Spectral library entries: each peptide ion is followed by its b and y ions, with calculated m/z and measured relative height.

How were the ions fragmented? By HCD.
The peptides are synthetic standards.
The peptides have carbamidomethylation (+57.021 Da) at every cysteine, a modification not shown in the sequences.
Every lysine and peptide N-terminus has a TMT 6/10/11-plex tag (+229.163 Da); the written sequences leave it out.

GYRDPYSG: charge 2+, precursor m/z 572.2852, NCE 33
163.071/12% = y2+
287.192/2% = b1+
326.135/2% = y3+
361.195/100% = b4++
409.722/2% = b5++
423.187/11% = y4+
450.255/3% = b2+
491.253/11% = b6++
534.769/14% = b7++
538.214/3% = y5+
606.356/2% = b3+
721.383/9% = b4+
857.379/2% = y7+
981.499/1% = b6+

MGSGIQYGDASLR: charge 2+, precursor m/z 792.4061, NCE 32
175.119/35% = y1+
288.203/4% = y2+
361.211/23% = b1+
375.235/5% = y3+
418.232/10% = b2+
446.272/100% = y4+
505.264/9% = b3+
561.299/3% = y5+
562.286/16% = b4+
618.321/6% = y6+
675.370/25% = b5+
781.384/9% = y7+
803.428/36% = b6+
909.442/9% = y8+
966.492/13% = b7+
1022.527/3% = y9+
1023.513/6% = b8+
1079.548/9% = y10+
1138.540/59% = b9+
1166.580/8% = y11+
1209.577/8% = b10+
1223.601/31% = y12+
1296.609/11% = b11+
1409.693/11% = b12+

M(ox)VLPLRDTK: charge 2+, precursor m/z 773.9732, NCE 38
376.276/54% = y1+
377.206/25% = b1+
476.274/11% = b2+
477.323/100% = y2+
479.798/19% = y6++
535.815/14% = b7++
536.340/21% = y7++
585.874/22% = y8++
589.358/18% = b3+
592.350/25% = y3+
686.411/9% = b4+
748.451/8% = y4+
958.588/50% = y6+
1070.623/9% = b7+
1071.672/26% = y7+
1170.741/25% = y8+

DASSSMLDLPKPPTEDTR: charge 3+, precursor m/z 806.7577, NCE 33
175.119/5% = y1+
276.167/100% = y2+
345.197/7% = b1+
391.194/4% = y3+
408.198/2% = y7++
416.234/3% = b2+
503.266/4% = b3+
586.827/1% = y8++
590.298/3% = b4+
635.354/30% = y9++
677.330/8% = b5+
691.896/83% = y10++
718.337/3% = y6+
749.409/3% = y11++
802.442/40% = b11++
808.371/11% = b6+
815.389/28% = y7+
850.968/1% = b12++
921.455/5% = b7+
958.503/1% = y15++
1002.019/2% = y16++
1014.540/2% = b15++
1036.482/47% = b8+
1072.053/44% = b16++
1122.577/2% = b17++
1149.566/8% = b9+
1172.647/2% = y8+
1269.700/7% = y9+

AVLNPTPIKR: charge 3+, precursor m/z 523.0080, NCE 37
175.119/24% = y1+
266.692/1% = y2++
301.207/18% = b1+
371.760/15% = y4++
400.276/34% = b2+
422.284/1% = y5++
470.811/20% = y6++
513.360/39% = b3+
527.832/12% = y7++
532.377/2% = y2+
584.374/15% = y8++
627.403/100% = b4+
633.908/17% = y9++
696.953/23% = b9++
742.514/37% = y4+
825.503/8% = b6+
843.561/3% = y5+
940.614/23% = y6+
1035.640/2% = b8+
1054.657/9% = y7+
1167.741/4% = y8+

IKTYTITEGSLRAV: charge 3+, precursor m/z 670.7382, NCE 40
118.086/11% = y1+
189.123/16% = y2+
343.254/51% = b1+
350.760/44% = b2++
401.284/38% = b3++
458.309/12% = y4+
482.815/57% = b4++
533.339/100% = b5++
589.881/39% = b6++
602.362/65% = y6+
640.405/33% = b7++
700.512/31% = b2+
704.926/25% = b8++
731.405/20% = y7+
733.437/41% = b9++
776.953/32% = b10++
832.452/47% = y8+
834.480/28% = y13++
945.536/21% = y9+
1046.584/23% = y10+
1065.671/11% = b5+
1209.647/12% = y11+
1310.695/15% = y12+

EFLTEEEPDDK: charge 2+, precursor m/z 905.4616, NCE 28
359.213/29% = b1+
376.276/100% = y1+
491.303/64% = y2+
506.281/27% = b2+
619.365/34% = b3+
703.382/72% = y4+
720.413/20% = b4+
832.425/18% = y5+
849.456/25% = b5+
961.468/20% = y6+
978.498/23% = b6+
1090.510/9% = y7+
1107.541/53% = b7+
1191.558/33% = y8+
1304.642/13% = y9+
1319.620/40% = b9+
1434.647/47% = b10+

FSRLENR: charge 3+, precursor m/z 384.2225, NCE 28
175.119/51% = y1+
266.148/10% = y4++
289.162/77% = y2+
310.690/50% = b3++
367.232/14% = b4++
377.239/23% = b1+
387.714/19% = y6++
418.204/48% = y3+
431.753/100% = b5++
464.271/16% = b2+
488.774/56% = b6++
531.289/44% = y4+

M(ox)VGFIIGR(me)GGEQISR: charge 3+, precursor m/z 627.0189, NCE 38
175.119/100% = y1+
262.151/15% = y2+
375.235/6% = y3+
377.206/19% = b1+
458.752/5% = y8++
476.274/5% = b2+
487.262/9% = y9++
503.294/33% = y4+
533.295/16% = b3+
543.804/6% = y10++
567.339/3% = b8++
595.849/4% = b9++
600.346/48% = y11++
632.336/5% = y5+
673.881/11% = y12++
680.364/48% = b4+
688.882/19% = b11++
689.358/26% = y6+
702.391/49% = y13++
746.379/80% = y7+
751.926/56% = y14++
752.911/36% = b12++
793.448/56% = b5+
809.453/6% = b13++
852.969/8% = b14++
906.532/4% = b6+

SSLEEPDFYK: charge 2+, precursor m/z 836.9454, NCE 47
317.202/65% = b1+
376.276/34% = y1+
404.234/100% = b2+
517.318/47% = b3+
539.339/21% = y2+
646.361/56% = b4+
686.407/21% = y3+
775.404/18% = b5+
801.434/3% = y4+
898.487/10% = y5+
987.483/11% = b7+

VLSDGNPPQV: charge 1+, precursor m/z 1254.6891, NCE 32
246.145/1% = y2+
329.239/21% = b1+
343.198/16% = y3+
440.250/98% = y4+
442.323/18% = b2+
529.355/9% = b3+
644.382/44% = b4+
701.403/15% = b5+
815.446/100% = b6+
912.499/20% = b7+
1137.610/6% = b9+